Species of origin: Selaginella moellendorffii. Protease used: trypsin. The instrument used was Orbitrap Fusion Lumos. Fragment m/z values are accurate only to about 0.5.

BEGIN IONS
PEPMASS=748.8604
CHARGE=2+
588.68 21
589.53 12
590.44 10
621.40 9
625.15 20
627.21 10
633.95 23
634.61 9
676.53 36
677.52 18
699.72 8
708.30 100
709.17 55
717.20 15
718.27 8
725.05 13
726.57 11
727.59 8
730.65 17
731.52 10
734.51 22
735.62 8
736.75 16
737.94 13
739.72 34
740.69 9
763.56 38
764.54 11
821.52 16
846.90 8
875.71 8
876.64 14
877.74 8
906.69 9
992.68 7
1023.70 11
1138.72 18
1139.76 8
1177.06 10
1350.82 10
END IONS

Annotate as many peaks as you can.
- 676.53: y6
- 763.56: y7
- 876.64: y8
- 1023.70: y9
- 1138.72: y10
- 633.95: y11 2+
- 699.72: y12 2+
- 621.40: b5
- 734.51: b6
- 821.52: b7
- 1350.82: b12
- 739.72: p-H2O 2+
- 677.52: y6 iso1
- 735.62: b6 iso1
- 764.54: y7 iso1
- 877.74: y8 iso1
- 1139.76: y10 iso1

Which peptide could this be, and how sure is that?
VMQDM(ox)LSPDFAVK - 99%

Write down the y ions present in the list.
y6, y7, y8, y9, y10, y11 and y12.